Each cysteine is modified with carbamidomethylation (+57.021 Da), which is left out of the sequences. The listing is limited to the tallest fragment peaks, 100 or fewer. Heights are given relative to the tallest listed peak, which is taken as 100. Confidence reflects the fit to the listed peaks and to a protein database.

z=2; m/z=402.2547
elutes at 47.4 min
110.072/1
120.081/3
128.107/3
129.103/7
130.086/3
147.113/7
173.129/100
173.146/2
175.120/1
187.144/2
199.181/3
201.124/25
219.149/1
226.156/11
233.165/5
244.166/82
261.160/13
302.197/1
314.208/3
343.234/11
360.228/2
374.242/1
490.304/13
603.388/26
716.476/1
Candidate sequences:
* SLLFVPK - 99%
Mods: none
Calculated monoisotopic mass: 802.4953 Da
Precursor mass error: -0.5 ppm
Backbone bonds with an ion: 6 of 6
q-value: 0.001
Taxon: Danio rerio
Residues whose order the peaks leave open: none
Peak identities: 173.13: a2, 244.17: y2, 603.39: y5, 201.12: b2, 261.16: int. LF, 490.30: y4, 226.16: y2-H2O, 343.23: y3, 129.10: y1-H2O, 147.11: y1, 233.17: int. LF-CO, 120.08: imm F, 314.21: b3, 130.09: y1-NH3, 360.23: int. LFV, 302.20: y5++, 374.24: int. LLF, 716.48: y6

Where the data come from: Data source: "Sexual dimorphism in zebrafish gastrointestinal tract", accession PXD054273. Taxon: Danio rerio. Conditions of this sample: material: gastrointestinal tract. Digestion was done with trypsin. MS/MS on Q Exactive HF, fragmentation by HCD.